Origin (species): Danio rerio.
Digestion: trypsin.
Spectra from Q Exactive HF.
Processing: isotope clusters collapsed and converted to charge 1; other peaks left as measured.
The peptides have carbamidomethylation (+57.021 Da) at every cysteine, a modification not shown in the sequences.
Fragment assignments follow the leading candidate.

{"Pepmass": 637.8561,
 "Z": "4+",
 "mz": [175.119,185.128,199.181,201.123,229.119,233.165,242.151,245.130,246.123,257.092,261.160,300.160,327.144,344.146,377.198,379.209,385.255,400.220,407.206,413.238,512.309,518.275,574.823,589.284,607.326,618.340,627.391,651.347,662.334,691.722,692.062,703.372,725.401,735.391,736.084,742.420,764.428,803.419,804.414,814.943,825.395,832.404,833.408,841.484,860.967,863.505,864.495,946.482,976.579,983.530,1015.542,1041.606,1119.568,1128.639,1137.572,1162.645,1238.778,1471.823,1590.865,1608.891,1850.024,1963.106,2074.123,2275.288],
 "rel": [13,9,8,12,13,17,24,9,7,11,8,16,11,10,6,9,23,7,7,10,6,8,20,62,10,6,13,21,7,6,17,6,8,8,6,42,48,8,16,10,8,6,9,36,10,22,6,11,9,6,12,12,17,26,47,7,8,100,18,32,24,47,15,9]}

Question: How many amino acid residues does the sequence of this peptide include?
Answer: Residue count: 22.

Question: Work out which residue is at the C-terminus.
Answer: Arginine, R.

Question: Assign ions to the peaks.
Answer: 175.119 [y1] | 185.128 [AL internal] | 201.123 [SL internal] | 242.151 [LQ internal] | 245.130 [PF internal] | 246.123 [a2] | 327.144 [b3-H2O] | 379.209 [LQH internal] | 385.255 [y3] | 400.220 [SALQ internal] | 627.391 [y5] | 742.420 [y6] | 841.484 [y7] | 1041.606 [y9] | 1128.639 [y10] | 1471.823 [y13] | 1590.865 [y14-H2O] | 1608.891 [y14] | 1850.024 [y16] | 1963.106 [y17] | 2074.123 [y18-NH3] | 2275.288 [y20]

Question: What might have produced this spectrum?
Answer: WSALQLLQHPFVSSLVDNKPLR
How sure: almost certain
Other candidates: none found

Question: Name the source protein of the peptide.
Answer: non-specific serine/threonine protein kinase (slka, F1Q5H3), residues 281 to 302.

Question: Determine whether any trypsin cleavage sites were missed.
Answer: No.

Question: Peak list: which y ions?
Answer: y1, y3, y5, y6, y7, y9, y10, y13, y14, y16, y17 and y20.